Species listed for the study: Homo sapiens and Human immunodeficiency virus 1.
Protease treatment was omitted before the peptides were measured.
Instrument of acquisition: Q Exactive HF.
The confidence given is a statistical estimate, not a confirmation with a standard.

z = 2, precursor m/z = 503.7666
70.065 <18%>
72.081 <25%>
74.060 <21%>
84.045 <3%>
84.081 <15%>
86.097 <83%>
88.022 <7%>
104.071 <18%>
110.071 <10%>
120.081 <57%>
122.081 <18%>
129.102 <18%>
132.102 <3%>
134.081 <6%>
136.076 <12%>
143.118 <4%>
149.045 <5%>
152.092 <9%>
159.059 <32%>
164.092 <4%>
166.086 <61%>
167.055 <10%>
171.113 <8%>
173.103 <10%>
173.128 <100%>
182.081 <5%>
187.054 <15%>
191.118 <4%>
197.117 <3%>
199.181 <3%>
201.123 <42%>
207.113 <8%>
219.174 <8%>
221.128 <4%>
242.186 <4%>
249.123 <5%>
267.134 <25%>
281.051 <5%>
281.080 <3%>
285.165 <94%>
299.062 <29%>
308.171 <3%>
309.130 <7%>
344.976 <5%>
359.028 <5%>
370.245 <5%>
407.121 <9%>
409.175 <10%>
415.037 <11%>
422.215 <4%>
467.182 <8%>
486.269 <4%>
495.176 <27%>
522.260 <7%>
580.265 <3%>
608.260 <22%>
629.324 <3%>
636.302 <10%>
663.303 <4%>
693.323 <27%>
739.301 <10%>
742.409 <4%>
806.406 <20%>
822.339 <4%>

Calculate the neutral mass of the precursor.
1005.519 Da, calculated as (m/z − 1.00728) × 2.

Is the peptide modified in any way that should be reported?
Yes, record oxidation on M9.

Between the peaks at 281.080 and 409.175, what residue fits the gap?
The step is 128.095; lysine (K) has residue mass 128.095 and matches it.

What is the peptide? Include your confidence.
SILGNLKDM(+15.99) (confident, 99%)

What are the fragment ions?
84.081 = immonium K-NH3; 86.097 = immonium L/I; 173.128 = a2; 201.123 = b2; 281.080 = y2; 409.175 = y3; 522.260 = y4; 629.324 = y6-CH4SO; 636.302 = y5; 693.323 = y6; 742.409 = y7-CH4SO; 806.406 = y7